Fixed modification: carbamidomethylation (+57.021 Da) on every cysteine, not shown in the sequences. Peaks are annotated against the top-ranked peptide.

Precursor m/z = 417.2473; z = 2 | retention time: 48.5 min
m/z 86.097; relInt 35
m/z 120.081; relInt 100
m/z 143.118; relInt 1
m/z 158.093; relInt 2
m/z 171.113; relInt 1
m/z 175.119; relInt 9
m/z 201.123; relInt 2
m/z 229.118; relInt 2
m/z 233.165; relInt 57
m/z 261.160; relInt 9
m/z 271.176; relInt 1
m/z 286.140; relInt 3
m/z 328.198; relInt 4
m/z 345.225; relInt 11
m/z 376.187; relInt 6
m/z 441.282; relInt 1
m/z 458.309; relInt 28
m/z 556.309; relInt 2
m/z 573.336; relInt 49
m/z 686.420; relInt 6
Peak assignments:
- 175.119: y1
- 345.225: y3
- 458.309: y4
- 573.336: y5
- 686.420: y6
- 261.160: b2
- 376.187: b3
- 158.093: y1-NH3
- 271.176: y2-NH3
- 328.198: y3-NH3
- 441.282: y4-NH3
- 556.309: y5-NH3
- 233.165: a2
- 143.118: LG-CO internal
- 171.113: LG internal
- 201.123: LD-CO internal
- 229.118: LD internal
- 286.140: DLG internal
- 86.097: imm(L/I)
- 120.081: imm(F)
Likeliest peptide: FLDLGLR
Probability: 99%
Runners-up: -
Molecular formula: C39H64N10O10; Matched intensity: 100%; Bonds covered: 5 of 6; Protein's organism: Synechocystis sp.; Neutral mass: 832.480 Da

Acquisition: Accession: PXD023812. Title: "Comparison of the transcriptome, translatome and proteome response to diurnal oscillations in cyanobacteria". The sample analysed here came from Synechocystis sp. PCC 6803 substr. GT-I. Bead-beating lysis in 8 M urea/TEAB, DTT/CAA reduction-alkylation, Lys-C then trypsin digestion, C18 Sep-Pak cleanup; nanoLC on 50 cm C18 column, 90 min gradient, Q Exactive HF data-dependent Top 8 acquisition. Sample details: strain: PCC 6803 substrain GT-I; material: cells; medium: BG-11; setting: turbidostat photobioreactor, artificial day-night light regime, 7% CO2. Protease: trypsin. Acquisition details: instrument Q Exactive HF, fragmentation HCD.